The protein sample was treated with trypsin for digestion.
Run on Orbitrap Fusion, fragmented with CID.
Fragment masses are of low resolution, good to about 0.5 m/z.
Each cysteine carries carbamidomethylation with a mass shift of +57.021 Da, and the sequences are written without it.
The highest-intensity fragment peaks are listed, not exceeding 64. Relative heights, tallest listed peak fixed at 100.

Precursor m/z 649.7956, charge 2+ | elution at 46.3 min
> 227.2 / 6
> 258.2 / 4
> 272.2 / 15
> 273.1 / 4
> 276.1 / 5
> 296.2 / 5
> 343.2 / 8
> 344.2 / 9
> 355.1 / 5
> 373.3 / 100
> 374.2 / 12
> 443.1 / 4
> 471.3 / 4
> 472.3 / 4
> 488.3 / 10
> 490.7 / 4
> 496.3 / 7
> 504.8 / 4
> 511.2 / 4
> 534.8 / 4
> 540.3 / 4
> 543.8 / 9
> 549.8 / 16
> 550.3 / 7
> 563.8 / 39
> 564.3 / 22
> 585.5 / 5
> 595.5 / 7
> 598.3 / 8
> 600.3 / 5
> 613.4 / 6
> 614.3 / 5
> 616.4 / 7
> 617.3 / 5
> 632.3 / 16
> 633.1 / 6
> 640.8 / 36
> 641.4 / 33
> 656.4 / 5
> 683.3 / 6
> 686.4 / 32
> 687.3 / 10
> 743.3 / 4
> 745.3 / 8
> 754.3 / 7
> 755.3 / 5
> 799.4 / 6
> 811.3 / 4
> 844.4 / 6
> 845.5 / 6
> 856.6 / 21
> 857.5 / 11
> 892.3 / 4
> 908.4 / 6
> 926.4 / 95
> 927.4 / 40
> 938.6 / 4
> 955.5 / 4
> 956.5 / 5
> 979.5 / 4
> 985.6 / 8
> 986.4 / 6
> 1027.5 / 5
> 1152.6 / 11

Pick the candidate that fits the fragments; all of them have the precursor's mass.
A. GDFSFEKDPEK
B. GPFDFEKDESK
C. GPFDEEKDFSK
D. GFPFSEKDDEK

The peptide is GDFSFEKDPEK (A).

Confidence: very high
Identified fragments: y2-H2O+ = 258.2 | y2+ = 276.1 | y3-H2O+ = 355.1 | y3+ = 373.3 | y3+ M+1 = 374.2 | y4-NH3+ = 471.3 | y4+ = 488.3 | y9++ = 563.8 | y5-H2O+ = 598.3 | y5+ = 616.4 | p-H2O++ = 640.8 | b6+ = 683.3 | y6+ = 745.3 | b7+ = 811.3 | b8-H2O+ = 908.4 | b8+ = 926.4 | b8+ M+1 = 927.4 | y8+ = 979.5 | b10+ = 1152.6